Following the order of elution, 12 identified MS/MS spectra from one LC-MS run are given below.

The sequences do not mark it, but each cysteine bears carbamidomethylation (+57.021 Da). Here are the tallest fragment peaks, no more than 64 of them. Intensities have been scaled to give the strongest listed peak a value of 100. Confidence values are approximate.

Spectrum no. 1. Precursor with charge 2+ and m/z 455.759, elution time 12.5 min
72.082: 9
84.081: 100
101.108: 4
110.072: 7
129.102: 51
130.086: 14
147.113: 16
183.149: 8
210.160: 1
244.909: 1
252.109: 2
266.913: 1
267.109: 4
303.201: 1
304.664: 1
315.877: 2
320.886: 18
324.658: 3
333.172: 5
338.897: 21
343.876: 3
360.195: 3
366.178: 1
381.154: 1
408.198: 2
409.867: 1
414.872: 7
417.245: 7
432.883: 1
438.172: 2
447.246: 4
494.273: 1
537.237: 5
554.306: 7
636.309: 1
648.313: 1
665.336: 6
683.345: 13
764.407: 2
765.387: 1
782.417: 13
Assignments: 72.082 (immonium V), 84.081 (immonium K-NH3), 101.108 (a1), 110.072 (immonium H), 129.102 (y1-H2O), 130.086 (y1-NH3), 147.113 (y1), 210.160 (b2-H2O), 303.201 (y3), 304.664 (b5²⁺), 324.658 (b6-NH3²⁺), 333.172 (b6²⁺), 366.178 (internal VEH), 381.154 (internal EHN), 408.198 (internal HNGV), 417.245 (y4), 438.172 (internal EHNG), 447.246 (prec-NH3²⁺), 494.273 (b4), 554.306 (y5), 648.313 (b6-NH3), 665.336 (b6), 683.345 (y6), 764.407 (b7), 765.387 (y7-NH3), 782.417 (y7)
Leading candidate: KVEHNGVK (almost certain, 99%)
Molecular formula: C39H67N13O12; Intensity explained: 78%

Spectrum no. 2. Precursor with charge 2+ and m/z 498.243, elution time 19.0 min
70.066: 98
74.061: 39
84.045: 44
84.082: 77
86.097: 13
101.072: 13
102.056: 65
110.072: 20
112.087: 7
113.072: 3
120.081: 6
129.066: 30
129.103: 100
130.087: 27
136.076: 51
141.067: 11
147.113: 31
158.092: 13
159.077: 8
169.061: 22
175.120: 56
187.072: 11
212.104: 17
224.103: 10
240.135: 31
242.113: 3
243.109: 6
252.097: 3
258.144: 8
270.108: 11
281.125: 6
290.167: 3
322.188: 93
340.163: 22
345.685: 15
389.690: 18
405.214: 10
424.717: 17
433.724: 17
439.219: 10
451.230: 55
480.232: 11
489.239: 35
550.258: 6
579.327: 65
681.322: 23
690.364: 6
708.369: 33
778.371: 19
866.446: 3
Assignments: 74.061 (immonium T), 84.045 (immonium E-H2O), 84.082 (immonium K-NH3), 102.056 (a1), 112.087 (immonium R-NH3), 120.081 (immonium F), 158.092 (y1-NH3), 159.077 (a2), 169.061 (b2-H2O), 175.120 (y1), 187.072 (b2), 240.135 (internal EK-H2O), 258.144 (internal EK), 270.108 (b3-H2O), 290.167 (y4²⁺), 322.188 (y2), 345.685 (y5-H2O²⁺), 405.214 (y6²⁺), 424.717 (y7-H2O²⁺), 433.724 (y7²⁺), 451.230 (y3), 489.239 (prec-H2O²⁺), 579.327 (y4), 690.364 (y5-H2O), 708.369 (y5), 866.446 (y7)
Leading candidate: EGTEKEFR (almost certain, 99%)
Molecular formula: C42H66N12O16; Intensity explained: 58%

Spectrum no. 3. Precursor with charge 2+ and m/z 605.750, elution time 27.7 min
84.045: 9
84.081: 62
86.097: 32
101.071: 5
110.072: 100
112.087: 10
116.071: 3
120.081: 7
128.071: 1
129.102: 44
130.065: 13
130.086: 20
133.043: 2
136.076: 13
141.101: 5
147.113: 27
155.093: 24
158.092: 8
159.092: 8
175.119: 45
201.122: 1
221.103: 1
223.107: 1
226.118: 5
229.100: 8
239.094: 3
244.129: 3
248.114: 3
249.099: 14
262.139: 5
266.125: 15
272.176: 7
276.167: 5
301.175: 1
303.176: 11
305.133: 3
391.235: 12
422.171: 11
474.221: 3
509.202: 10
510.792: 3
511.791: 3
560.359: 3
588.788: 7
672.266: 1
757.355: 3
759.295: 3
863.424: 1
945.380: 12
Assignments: 84.045 (immonium Q-NH3), 84.081 (immonium K-NH3), 101.071 (immonium Q), 110.072 (immonium H), 129.102 (y1-H2O), 130.086 (y1-NH3), 133.043 (immonium C(cam)), 136.076 (immonium Y), 147.113 (y1), 159.092 (immonium W), 244.129 (y2-H2O), 248.114 (b2-H2O), 249.099 (b2-NH3), 262.139 (y2), 266.125 (b2), 422.171 (y3), 509.202 (y4), 672.266 (y5), 759.295 (y6), 945.380 (y7)
Leading candidate: HQWSYSCDK (almost certain, 99%)
Molecular formula: C52H71N15O17S; Intensity explained: 61%

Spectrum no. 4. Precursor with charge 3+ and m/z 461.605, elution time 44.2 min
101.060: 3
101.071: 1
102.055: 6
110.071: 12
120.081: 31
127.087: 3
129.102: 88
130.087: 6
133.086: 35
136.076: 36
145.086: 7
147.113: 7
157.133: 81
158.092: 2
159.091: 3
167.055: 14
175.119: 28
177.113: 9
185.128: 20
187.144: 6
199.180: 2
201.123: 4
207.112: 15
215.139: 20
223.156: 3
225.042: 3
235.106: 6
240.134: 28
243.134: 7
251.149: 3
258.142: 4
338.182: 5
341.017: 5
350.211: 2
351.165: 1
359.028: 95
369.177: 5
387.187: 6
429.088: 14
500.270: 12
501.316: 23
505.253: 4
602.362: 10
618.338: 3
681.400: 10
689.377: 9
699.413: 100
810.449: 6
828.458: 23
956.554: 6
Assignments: 102.055 (immonium E), 157.133 (a2), 158.092 (y1-NH3), 175.119 (y1), 185.128 (b2), 350.211 (y7²⁺), 369.177 (internal EKE-H2O), 387.187 (internal EKE), 500.270 (internal LEKE), 501.316 (y5), 602.362 (y6), 681.400 (y7-H2O), 699.413 (y7), 810.449 (y8-H2O), 828.458 (y8), 956.554 (y9)
Leading candidate: ALLEKEPTGGLVR (almost certain, 99%)
Molecular formula: C61H107N17O19; Intensity explained: 41%

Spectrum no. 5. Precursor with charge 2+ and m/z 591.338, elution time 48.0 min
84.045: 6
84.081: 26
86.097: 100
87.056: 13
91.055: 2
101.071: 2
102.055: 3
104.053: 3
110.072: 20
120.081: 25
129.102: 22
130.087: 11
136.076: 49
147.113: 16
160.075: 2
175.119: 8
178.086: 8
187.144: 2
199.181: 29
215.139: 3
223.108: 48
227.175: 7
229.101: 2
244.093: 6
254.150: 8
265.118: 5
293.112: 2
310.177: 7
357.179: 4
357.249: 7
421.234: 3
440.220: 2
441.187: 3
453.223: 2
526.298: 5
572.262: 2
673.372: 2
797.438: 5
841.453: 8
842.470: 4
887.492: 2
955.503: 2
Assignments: 84.045 (immonium E-H2O), 84.081 (immonium K-NH3), 86.097 (immonium L/I), 87.056 (immonium N), 102.055 (immonium E), 110.072 (immonium H), 120.081 (immonium F), 129.102 (y1-H2O), 130.087 (y1-NH3), 147.113 (y1), 199.181 (a2), 227.175 (b2), 421.234 (y7²⁺), 453.223 (internal PAFH), 526.298 (y4), 673.372 (y5), 841.453 (y7), 955.503 (y8)
Leading candidate: IINPAFHLEK (highly likely, 95%)
Molecular formula: C56H88N14O14; Intensity explained: 62%

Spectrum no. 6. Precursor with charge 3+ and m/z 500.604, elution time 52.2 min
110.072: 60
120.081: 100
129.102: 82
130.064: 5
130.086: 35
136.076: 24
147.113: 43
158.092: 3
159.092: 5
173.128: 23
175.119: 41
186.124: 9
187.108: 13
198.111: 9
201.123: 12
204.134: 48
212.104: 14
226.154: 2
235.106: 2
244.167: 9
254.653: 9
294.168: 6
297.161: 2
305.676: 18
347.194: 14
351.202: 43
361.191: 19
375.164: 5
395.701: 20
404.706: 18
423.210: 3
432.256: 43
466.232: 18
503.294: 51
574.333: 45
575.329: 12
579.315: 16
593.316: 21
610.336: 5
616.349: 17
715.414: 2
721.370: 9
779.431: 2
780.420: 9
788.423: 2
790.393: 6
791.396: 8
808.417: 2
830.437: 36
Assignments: 110.072 (immonium H), 120.081 (immonium F), 129.102 (y1-H2O), 130.086 (y1-NH3), 147.113 (y1), 173.128 (internal SL-CO), 186.124 (y2-H2O), 187.108 (y2-NH3), 201.123 (internal SL), 204.134 (y2), 294.168 (b2), 297.161 (b5²⁺), 351.202 (y3), 361.191 (b6²⁺), 395.701 (b7-H2O²⁺), 404.706 (b7²⁺), 423.210 (b3), 466.232 (y4), 579.315 (y5), 593.316 (b5), 721.370 (b6), 779.431 (y7), 790.393 (b7-H2O), 808.417 (b7)
Leading candidate: HRELGQSLLDFGK (almost certain, 99%)
Molecular formula: C66H106N20O20; Intensity explained: 61%

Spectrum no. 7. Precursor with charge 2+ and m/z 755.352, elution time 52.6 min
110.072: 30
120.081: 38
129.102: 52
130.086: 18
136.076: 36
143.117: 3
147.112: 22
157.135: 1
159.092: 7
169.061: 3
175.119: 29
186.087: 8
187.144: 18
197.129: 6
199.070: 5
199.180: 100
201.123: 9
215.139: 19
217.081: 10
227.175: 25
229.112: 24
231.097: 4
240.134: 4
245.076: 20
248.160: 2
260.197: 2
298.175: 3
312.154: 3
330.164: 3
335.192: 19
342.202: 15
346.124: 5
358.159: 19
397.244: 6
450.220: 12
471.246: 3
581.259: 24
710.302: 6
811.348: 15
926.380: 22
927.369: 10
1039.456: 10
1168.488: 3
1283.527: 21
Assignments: 129.102 (y1-H2O), 130.086 (y1-NH3), 147.112 (y1), 199.070 (internal DT-H2O), 199.180 (a2), 217.081 (internal DT), 227.175 (b2), 231.097 (internal TE), 245.076 (internal DE), 248.160 (y2), 312.154 (internal LDT-H2O), 330.164 (internal LDT), 335.192 (y3), 342.202 (b3), 346.124 (internal DTE), 358.159 (internal IDE), 450.220 (y4), 471.246 (b4), 581.259 (y5), 710.302 (y6), 811.348 (y7), 926.380 (y8), 1039.456 (y9), 1283.527 (y11)
Leading candidate: IIDELDTEMDSTK (almost certain, 99%)
Molecular formula: C62H104N14O27S; Intensity explained: 63%

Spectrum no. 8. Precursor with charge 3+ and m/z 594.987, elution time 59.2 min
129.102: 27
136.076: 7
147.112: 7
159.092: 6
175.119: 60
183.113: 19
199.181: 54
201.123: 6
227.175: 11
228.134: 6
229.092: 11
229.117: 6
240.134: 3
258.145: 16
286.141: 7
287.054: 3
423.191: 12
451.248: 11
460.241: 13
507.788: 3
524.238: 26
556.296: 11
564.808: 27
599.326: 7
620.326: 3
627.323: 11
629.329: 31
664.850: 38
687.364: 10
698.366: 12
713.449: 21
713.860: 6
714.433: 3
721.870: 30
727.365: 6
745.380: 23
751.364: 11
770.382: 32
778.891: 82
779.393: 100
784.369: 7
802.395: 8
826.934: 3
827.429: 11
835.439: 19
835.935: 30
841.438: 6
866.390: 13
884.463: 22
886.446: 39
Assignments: 175.119 (y1), 199.181 (a2), 201.123 (internal EV-CO), 227.175 (b2), 228.134 (internal LN), 229.092 (internal NN), 229.117 (internal EV), 286.141 (internal GEV), 451.248 (y8²⁺), 507.788 (y9²⁺), 556.296 (y10-NH3²⁺), 564.808 (y10²⁺), 599.326 (y5-NH3), 620.326 (y11-H2O²⁺), 629.329 (y11²⁺), 664.850 (y12²⁺), 721.870 (y13²⁺), 770.382 (y14-NH3²⁺), 778.891 (y14²⁺), 779.393 (y14²⁺ iso1), 827.429 (y7-NH3), 835.439 (y15²⁺), 835.935 (y15²⁺ iso1), 884.463 (y8-NH3)
Leading candidate: ILNNAENLGEVLRGDR (almost certain, 99%)
Molecular formula: C74H127N25O26; Intensity explained: 66%

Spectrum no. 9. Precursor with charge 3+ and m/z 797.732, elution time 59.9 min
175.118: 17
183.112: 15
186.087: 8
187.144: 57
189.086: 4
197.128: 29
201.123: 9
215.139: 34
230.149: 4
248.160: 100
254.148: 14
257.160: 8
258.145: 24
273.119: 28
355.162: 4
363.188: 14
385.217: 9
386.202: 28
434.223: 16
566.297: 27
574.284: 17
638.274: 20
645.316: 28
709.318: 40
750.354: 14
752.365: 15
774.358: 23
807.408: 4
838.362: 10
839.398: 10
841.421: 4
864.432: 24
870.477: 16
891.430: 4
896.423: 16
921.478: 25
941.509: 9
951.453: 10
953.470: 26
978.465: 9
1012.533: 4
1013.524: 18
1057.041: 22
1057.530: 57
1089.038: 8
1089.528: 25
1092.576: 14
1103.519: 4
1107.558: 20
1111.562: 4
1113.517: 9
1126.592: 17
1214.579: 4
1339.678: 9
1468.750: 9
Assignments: 187.144 (a2), 197.128 (b2-H2O), 215.139 (b2), 230.149 (y2-H2O), 248.160 (y2), 273.119 (internal SGQ), 355.162 (y7²⁺), 363.188 (y3), 386.202 (internal SGQL), 434.223 (y4), 574.284 (y6-CH4SO), 638.274 (y6), 645.316 (y7-CH4SO), 709.318 (y7), 774.358 (y8-CH4SO), 807.408 (y16-CH4SO²⁺), 838.362 (y8), 839.398 (y16²⁺), 864.432 (y17-CH4SO²⁺), 896.423 (y17²⁺), 951.453 (y9), 1089.038 (y21²⁺)
Leading candidate: ITSGQLNAAARDELLEAGM(ox)ADTK (highly likely, 90%)
Molecular formula: C98H167N29O38S; Intensity explained: 52%

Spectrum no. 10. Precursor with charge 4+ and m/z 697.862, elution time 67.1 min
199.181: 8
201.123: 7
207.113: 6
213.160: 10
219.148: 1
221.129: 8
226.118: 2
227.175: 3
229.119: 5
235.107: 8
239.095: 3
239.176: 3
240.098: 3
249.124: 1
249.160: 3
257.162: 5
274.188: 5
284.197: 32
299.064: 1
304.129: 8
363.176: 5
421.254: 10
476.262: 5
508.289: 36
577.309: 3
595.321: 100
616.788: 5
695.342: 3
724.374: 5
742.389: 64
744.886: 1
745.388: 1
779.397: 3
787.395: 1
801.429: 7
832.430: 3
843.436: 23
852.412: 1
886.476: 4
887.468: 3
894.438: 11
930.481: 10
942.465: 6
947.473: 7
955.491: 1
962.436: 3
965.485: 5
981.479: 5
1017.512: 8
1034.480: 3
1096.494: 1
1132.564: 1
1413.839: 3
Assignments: 199.181 (internal IL-CO), 201.123 (internal VE-CO), 207.113 (internal FS-CO), 213.160 (internal LV), 221.129 (internal TF-CO), 226.118 (internal PQ), 227.175 (internal IL), 229.119 (internal VE), 235.107 (internal FS), 249.124 (internal TF), 257.162 (y2-NH3), 274.188 (y2), 284.197 (b3), 363.176 (internal PQH), 421.254 (y3), 476.262 (internal PQHL), 508.289 (y4), 577.309 (y5-H2O), 595.321 (y5), 724.374 (y6-H2O), 742.389 (y6), 843.436 (y7), 886.476 (b16²⁺), 1132.564 (b21-NH3²⁺)
Leading candidate: GILVEQGKPQHLLQDDSSTFSSFVR (highly likely, 90%)
Molecular formula: C123H194N34O40; Intensity explained: 75%

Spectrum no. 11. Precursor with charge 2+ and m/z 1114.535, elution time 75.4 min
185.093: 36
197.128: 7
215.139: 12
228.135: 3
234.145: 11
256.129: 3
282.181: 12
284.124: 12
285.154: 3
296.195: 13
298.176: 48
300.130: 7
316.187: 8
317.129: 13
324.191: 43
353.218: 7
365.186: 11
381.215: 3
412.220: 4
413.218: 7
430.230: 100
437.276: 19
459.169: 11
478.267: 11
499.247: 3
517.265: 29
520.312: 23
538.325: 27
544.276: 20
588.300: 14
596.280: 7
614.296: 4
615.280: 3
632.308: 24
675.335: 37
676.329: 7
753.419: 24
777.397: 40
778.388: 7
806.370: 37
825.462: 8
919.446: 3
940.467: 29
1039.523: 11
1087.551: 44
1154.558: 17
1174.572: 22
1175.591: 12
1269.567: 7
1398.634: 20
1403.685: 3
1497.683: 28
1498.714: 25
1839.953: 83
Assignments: 185.093 (b2-H2O), 234.145 (y2), 285.154 (internal NAV), 298.176 (b3-H2O), 300.130 (internal GNQ), 316.187 (b3), 317.129 (internal MNA), 365.186 (y3), 413.218 (internal GNQL), 459.169 (internal VEDD), 478.267 (y4), 614.296 (b6-H2O), 615.280 (b6-NH3), 632.308 (b6), 777.397 (y7), 940.467 (y8), 1039.523 (y9), 1154.558 (y10), 1269.567 (y11), 1398.634 (y12), 1497.683 (y13)
Leading candidate: TTLMNAVVEDDVYGNQLMSK (highly likely, 95%)
Molecular formula: C94H154N24O34S2; Intensity explained: 34%

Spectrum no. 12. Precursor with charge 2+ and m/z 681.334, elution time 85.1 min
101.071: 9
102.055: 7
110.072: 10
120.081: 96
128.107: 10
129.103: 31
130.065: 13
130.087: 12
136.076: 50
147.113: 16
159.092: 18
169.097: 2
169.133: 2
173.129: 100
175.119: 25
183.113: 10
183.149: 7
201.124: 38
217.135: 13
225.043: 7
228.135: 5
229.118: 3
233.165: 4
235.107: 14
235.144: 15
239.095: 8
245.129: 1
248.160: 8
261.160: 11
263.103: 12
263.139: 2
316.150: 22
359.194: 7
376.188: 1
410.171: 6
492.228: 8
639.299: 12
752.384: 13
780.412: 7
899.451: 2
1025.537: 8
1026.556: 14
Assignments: 102.055 (immonium E), 120.081 (immonium F), 129.103 (y1-H2O), 130.087 (y1-NH3), 147.113 (y1), 173.129 (a2), 183.113 (b2-H2O), 201.124 (b2), 229.118 (internal LD), 233.165 (internal FL-CO), 235.107 (internal DF-CO), 248.160 (y2), 261.160 (internal FL), 263.103 (internal DF), 316.150 (b3), 359.194 (y3-H2O), 376.188 (internal LDF), 410.171 (internal DFF), 492.228 (y4), 639.299 (y5), 752.384 (y6), 899.451 (y7)
Leading candidate: SLDFFLFDETK (almost certain, 99%)
Molecular formula: C65H92N12O20; Intensity explained: 66%

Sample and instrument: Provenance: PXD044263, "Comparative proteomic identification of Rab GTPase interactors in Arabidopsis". The material is from Arabidopsis thaliana. Liquid-grown seedling roots treated with NAA; DTSSP crosslinking, microsome solubilisation in CHAPS, anti-GFP magnetic bead co-IP; short SDS-PAGE, in-gel trypsin digestion; C18 nanoLC 60 min gradient, Q Exactive HF, top-12 HCD. Sample details: strain: Col-0; material: roots; treatment: naphthyl acetic acid; dose: 5 µM; time: 3 days after treatment (17 days growth); medium: 0.3x Murashige and Skoog, 1% sucrose, liquid; extract: anti-GFP co-immunoprecipitation of crosslinked microsomes. The peptides result from digestion with trypsin.